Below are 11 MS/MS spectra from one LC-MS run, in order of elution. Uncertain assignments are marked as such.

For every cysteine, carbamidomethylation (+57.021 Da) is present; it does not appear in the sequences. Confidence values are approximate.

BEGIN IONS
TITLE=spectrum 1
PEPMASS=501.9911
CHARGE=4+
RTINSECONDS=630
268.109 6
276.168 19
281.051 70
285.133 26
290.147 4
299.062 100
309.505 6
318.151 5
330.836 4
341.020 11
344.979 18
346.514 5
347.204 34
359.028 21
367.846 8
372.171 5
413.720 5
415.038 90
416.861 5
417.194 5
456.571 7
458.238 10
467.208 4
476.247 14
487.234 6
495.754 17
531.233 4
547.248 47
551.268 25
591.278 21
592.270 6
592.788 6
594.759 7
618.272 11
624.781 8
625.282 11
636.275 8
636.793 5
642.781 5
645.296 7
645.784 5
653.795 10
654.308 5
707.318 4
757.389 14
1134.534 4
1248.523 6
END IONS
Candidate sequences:
- LNHHPVQM(ox)QM(ox)PIGAEDR (prob. 90%)
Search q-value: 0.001 | Taxon: Myxococcus xanthus | Precursor neutral mass: 2003.935 Da
What each peak is:
- 290.15: y2+
- 547.25: y5+
- 757.39: y7+
- 413.72: b7++
- 487.23: b8++
- 551.27: b9++
- 367.85: b9+++
- 624.78: b10++
- 416.86: b10+++
- 645.30: y11-H2O++
- 645.78: y11-NH3++
- 417.19: b10+++ iso1
- 625.28: b10++ iso1
Further peaks fit a co-eluting peptide: FHSYTAQTHDTQDEATR [z=4] - y2+ 276.17, b2+ 285.13, y3+ 347.20, y4+ 476.25, y5+ 591.28, b5+ 636.28, b6+ 707.32

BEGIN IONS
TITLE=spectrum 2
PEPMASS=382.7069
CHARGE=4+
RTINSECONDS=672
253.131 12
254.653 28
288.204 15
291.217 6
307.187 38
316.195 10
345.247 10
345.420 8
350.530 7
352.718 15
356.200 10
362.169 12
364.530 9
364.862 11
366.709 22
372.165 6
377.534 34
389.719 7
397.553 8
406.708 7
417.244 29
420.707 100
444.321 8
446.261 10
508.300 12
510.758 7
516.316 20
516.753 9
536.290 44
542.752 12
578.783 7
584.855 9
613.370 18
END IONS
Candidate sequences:
- GGGDRRPSGPM(ox)VVVK (prob. 60%)
- something else (prob. 40%)
Precursor neutral mass: 1526.798 Da
What each peak is:
- 345.25: y3+
- 444.32: y4+
- 420.71: b9++
- 542.75: b11++
- 362.17: b11+++
- 366.71: p-CH4SO++++
Further peaks fit a co-eluting peptide: IREHPVELR [z=3] - y2+ 288.20, y3+ 417.24, y4+ 516.32, b4+ 536.29, y5+ 613.37

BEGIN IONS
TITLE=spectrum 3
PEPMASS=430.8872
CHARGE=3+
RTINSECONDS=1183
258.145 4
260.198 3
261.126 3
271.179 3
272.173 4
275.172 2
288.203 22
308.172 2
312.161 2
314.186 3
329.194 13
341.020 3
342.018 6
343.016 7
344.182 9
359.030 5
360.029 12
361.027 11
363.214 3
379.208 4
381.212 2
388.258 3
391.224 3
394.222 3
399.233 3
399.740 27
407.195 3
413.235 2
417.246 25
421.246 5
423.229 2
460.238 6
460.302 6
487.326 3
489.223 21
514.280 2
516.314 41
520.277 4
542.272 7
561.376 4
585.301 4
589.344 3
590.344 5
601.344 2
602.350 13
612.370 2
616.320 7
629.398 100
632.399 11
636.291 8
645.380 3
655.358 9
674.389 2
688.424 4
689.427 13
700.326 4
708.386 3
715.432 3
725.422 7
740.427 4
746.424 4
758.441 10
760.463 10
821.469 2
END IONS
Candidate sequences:
- VAHAYLFCGPR (prob. 90%)
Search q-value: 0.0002 | Taxon: Myxococcus xanthus | Precursor neutral mass: 1289.640 Da
What each peak is:
- 272.17: y2+
- 329.19: y3+
- 489.22: y4+
- 636.29: y5+
- 308.17: b3+
- 379.21: b4+
- 542.27: b5+
- 655.36: b6+
- 514.28: a5+
Further peaks fit a co-eluting peptide: TELVEIR [z=2] - y2+ 288.20, b3+ 344.18, y3+ 417.25, y4+ 516.31, y5+ 629.40, y6+ 758.44

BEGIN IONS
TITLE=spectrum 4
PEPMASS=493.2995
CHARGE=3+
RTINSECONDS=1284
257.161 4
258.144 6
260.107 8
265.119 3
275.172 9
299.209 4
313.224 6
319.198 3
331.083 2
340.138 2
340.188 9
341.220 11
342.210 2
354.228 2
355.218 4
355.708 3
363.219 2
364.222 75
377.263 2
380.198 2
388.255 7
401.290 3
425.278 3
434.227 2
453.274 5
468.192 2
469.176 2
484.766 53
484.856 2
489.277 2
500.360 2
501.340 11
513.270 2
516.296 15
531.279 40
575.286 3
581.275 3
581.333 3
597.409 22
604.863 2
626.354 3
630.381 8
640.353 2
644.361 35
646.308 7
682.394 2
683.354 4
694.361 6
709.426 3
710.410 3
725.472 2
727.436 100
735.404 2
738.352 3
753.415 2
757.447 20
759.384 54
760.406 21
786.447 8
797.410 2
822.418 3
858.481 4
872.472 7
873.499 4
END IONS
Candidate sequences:
- AQKPQSLQPVLLR (prob. 90%)
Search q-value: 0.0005 | Taxon: Myxococcus xanthus | Precursor neutral mass: 1476.877 Da
What each peak is:
- 401.29: y3+
- 500.36: y4+
- 597.41: y5+
- 299.21: y5++
- 725.47: y6+
- 640.35: b6+

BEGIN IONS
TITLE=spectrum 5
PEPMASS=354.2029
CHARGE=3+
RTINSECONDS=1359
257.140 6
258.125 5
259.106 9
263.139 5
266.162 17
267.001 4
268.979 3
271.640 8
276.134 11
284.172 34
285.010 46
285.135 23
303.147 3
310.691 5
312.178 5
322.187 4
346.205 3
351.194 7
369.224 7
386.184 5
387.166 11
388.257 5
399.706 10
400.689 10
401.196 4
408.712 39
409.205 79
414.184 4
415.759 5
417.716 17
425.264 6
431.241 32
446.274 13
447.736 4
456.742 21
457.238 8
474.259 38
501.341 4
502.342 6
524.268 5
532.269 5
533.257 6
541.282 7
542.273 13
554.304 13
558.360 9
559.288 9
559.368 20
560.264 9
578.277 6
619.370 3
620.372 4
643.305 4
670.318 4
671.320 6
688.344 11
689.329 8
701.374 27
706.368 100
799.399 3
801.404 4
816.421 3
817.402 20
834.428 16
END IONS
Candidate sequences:
- ILQFQFHK (prob. 99%)
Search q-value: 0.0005 | Taxon: Myxococcus xanthus | Precursor neutral mass: 1059.587 Da
What each peak is:
- 284.17: y2+
- 431.24: y3+
- 706.37: y5+
- 834.43: y6+
- 417.72: y6++
- 474.26: y7++
- 266.16: y2-H2O+
- 542.27: y4-NH3+
- 271.64: y4-NH3++
- 817.40: y6-NH3+
- 409.21: y6-NH3++
- 257.14: internal-FH-CO
- 276.13: internal-QF
- 285.14: internal-FH
- 560.26: internal-FQFH

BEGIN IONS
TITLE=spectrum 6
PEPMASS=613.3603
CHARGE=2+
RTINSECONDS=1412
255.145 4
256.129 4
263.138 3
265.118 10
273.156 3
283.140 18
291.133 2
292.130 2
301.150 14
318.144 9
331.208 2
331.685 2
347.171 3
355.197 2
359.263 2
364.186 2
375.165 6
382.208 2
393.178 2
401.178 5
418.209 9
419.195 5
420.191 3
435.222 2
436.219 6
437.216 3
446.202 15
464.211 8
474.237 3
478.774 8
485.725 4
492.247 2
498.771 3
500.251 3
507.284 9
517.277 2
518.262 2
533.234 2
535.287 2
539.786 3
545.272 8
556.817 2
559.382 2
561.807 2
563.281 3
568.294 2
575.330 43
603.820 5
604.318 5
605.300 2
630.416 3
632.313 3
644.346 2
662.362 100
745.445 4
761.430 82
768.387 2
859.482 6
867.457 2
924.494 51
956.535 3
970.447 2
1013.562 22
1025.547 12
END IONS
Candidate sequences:
- LVGPNDATVLVK (prob. 90%)
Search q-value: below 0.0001 | Taxon: Myxococcus xanthus | Precursor neutral mass: 1224.706 Da
What each peak is:
- 359.26: y3+
- 559.38: y5+
- 630.42: y6+
- 745.45: y7+
- 859.48: y8+
- 956.54: y9+
- 478.77: y9++
- 1013.56: y10+
- 507.28: y10++
- 556.82: y11++
- 768.39: b8+
- 867.46: b9+
- 498.77: y10-NH3++
Further peaks fit a co-eluting peptide: AGATYVSPFVGR [z=2] - b4+ 301.15, y3+ 331.21, b5+ 464.21, b6+ 563.28, y5+ 575.33, y6+ 662.36, y7+ 761.43, y8+ 924.49, y9+ 1025.55

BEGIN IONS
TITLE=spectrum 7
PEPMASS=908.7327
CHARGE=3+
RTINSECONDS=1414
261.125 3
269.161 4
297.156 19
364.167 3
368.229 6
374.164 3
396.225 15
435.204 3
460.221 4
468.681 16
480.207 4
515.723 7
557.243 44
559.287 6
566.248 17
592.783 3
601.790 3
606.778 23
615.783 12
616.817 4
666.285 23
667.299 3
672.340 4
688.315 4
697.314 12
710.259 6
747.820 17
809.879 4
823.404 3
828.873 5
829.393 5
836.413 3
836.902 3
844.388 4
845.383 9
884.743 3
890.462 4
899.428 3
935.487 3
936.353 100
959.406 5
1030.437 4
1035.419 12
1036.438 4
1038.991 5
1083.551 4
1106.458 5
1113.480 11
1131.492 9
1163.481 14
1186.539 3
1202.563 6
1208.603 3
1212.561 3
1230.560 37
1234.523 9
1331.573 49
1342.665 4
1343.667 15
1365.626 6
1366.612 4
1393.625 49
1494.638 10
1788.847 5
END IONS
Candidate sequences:
- CGRPPFEDATVYPAGAVPECDACGK (prob. 99%)
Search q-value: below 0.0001 | Taxon: Myxococcus xanthus | Precursor neutral mass: 2723.176 Da
What each peak is:
- 364.17: y3+
- 435.20: y4+
- 710.26: y6+
- 936.35: y8+
- 468.68: y8++
- 1035.42: y9+
- 1106.46: y10+
- 1163.48: y11+
- 1234.52: y12+
- 1331.57: y13+
- 666.29: y13++
- 1494.64: y14+
- 747.82: y14++
- 374.16: b3+
- 844.39: b7+
- 959.41: b8+
- 480.21: b8++
- 1030.44: b9+
- 515.72: b9++
- 1131.49: b10+
- 566.25: b10++
- 1230.56: b11+
- 615.78: b11++
- 1393.63: b12+
- 697.31: b12++
- 809.88: b15++
- 845.38: b16++
- 1788.85: b17+
- 1113.48: b10-H2O+
- 557.24: b10-H2O++
- 1212.56: b11-H2O+
- 606.78: b11-H2O++
- 688.32: b12-H2O++
- 1202.56: a11+
- 1365.63: a12+
- 261.13: internal-YP
- 297.16: internal-PAGA
- 396.23: internal-PAGAV

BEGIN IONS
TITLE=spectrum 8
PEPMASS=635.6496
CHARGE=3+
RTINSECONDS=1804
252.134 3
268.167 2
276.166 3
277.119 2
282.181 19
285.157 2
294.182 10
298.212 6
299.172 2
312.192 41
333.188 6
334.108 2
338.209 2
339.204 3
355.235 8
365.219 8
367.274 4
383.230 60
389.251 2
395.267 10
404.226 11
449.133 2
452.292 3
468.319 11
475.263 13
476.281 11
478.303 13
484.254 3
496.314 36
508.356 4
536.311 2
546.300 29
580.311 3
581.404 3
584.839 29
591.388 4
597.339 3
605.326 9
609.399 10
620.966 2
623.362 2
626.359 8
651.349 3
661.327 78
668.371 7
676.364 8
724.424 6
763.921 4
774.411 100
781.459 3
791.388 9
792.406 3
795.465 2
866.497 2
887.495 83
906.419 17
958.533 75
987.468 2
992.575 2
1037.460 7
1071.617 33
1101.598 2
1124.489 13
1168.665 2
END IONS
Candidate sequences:
- AQGQVLAISMDDAESLTR (prob. 90%)
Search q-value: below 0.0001 | Taxon: Myxococcus xanthus | Precursor neutral mass: 1903.927 Da
What each peak is:
- 276.17: y2+
- 389.25: y3+
- 476.28: y4+
- 605.33: y5+
- 676.36: y6+
- 791.39: y7+
- 906.42: y8+
- 1037.46: y9+
- 1124.49: y10+
- 484.25: b5+
- 597.34: b6+
- 668.37: b7+
- 781.46: b8+
- 580.31: b6-NH3+
- 651.35: b7-NH3+
Further peaks fit a co-eluting peptide: TPLALIDAAASAR [z=2] - b3+ 312.19, y3+ 333.19, b4+ 383.23, y4+ 404.23, y5+ 475.26, b5+ 496.31, y6+ 546.30, b6+ 609.40, y7+ 661.33, b7+ 724.42, y8+ 774.41, b8+ 795.47, b9+ 866.50, y9+ 887.50, y10+ 958.53, y11+ 1071.62, y12+ 1168.67

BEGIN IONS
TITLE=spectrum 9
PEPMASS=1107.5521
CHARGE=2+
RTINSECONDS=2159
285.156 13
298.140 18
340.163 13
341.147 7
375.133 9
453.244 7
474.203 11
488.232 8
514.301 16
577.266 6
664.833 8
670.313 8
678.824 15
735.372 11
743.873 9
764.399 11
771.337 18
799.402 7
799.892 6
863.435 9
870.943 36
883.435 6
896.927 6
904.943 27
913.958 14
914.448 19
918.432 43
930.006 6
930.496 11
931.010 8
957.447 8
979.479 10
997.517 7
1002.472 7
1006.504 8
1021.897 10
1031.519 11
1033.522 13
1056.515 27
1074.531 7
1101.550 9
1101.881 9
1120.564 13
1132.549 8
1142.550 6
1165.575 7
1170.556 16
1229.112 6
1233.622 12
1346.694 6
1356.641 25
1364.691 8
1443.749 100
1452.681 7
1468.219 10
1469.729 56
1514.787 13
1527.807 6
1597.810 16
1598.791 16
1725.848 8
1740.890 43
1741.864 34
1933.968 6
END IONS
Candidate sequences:
- GMVDAPEAPLTTLPLMSEADR (prob. 90%)
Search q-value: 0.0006 | Taxon: Myxococcus xanthus | Precursor neutral mass: 2213.090 Da
What each peak is:
- 577.27: y5+
- 918.43: y8+
- 1031.52: y9+
- 1132.55: y10+
- 1233.62: y11+
- 1346.69: y12+
- 1443.75: y13+
- 1514.79: y14+
- 1740.89: y16+
- 870.94: y16++
- 474.20: b5+
- 771.34: b8+
- 1165.58: b12-H2O+
- 298.14: internal-APE

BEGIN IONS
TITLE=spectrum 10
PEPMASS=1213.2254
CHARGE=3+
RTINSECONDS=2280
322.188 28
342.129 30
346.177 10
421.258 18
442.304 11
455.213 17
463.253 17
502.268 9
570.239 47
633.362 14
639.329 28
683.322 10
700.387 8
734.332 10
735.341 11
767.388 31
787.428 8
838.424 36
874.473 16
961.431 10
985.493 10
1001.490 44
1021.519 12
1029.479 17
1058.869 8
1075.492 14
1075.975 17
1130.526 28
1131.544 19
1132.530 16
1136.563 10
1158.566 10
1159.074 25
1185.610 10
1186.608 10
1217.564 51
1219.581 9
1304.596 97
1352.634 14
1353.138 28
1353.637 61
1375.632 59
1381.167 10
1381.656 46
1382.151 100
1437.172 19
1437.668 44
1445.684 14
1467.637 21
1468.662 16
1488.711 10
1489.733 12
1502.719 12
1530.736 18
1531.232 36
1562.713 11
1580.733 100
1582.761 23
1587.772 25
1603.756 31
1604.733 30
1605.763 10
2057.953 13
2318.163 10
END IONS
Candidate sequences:
- KTLVEESSFDTDDLPDEIDLASSEYAQSMVFR (prob. 99%)
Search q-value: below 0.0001 | Taxon: Myxococcus xanthus | Precursor neutral mass: 3636.654 Da
What each peak is:
- 322.19: y2+
- 421.26: y3+
- 639.33: y5+
- 767.39: y6+
- 838.42: y7+
- 1001.49: y8+
- 1130.53: y9+
- 1217.56: y10+
- 1304.60: y11+
- 1375.63: y12+
- 1488.71: y13+
- 1603.76: y14+
- 2057.95: y18+
- 1029.48: y18++
- 442.30: b4+
- 700.39: b6+
- 787.43: b7+
- 1021.52: b9+
- 1136.56: b10+
- 1352.63: b12+
- 1467.64: b13+
- 734.33: b13++
- 1580.73: b14+
- 961.43: b17++
- 1075.49: b19++
- 502.27: b9-H2O++
- 1219.58: b11-H2O+
- 1562.71: b14-H2O+
- 342.13: internal-PDE
- 455.21: internal-LPDE
- 570.24: internal-PDEID
- 683.32: internal-PDEIDL

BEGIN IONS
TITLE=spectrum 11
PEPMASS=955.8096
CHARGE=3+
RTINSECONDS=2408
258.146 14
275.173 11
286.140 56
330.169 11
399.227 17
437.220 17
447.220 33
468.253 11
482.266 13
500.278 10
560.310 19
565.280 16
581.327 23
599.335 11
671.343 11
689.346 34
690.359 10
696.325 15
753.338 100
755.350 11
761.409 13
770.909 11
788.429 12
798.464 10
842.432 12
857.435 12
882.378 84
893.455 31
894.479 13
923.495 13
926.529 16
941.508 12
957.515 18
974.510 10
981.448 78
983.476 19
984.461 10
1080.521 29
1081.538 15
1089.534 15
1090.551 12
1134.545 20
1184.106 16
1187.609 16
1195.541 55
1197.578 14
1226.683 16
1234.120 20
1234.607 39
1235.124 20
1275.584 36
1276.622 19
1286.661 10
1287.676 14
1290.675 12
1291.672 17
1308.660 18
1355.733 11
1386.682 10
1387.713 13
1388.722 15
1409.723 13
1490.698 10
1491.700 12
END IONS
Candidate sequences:
- EGVITVEEAKGLETTLDVVEGMQFDR (prob. 99%)
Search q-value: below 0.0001 | Precursor neutral mass: 2864.407 Da
What each peak is:
- 437.22: y3+
- 565.28: y4+
- 696.33: y5+
- 753.34: y6+
- 882.38: y7+
- 981.45: y8+
- 1080.52: y9+
- 1195.54: y10+
- 1308.66: y11+
- 1234.12: y22++
- 1290.68: y23++
- 286.14: b3+
- 399.23: b4+
- 500.28: b5+
- 599.34: b6+
- 857.44: b8+
- 1226.68: b12+
- 1355.73: b13+
- 893.46: b17++
- 482.27: b5-H2O+
- 581.33: b6-H2O+
- 770.91: b15-NH3++
- 258.15: a3+
- 330.17: internal-TVE
Further peaks fit a co-eluting peptide: AQLDLEATVYEAASQGEDWVELGDQK [z=3] - y2+ 275.17, y4+ 447.22, y5+ 560.31, y6+ 689.35, b8+ 842.43, y9+ 1089.53

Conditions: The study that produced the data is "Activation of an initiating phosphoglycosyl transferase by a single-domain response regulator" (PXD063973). The sample derives from Myxococcus xanthus DK 1622. Recorded for this sample: strain: DK1622 background; material: cells. Protease for the digest: trypsin. Fragmentation by HCD; spectra measured on Orbitrap Exploris 480.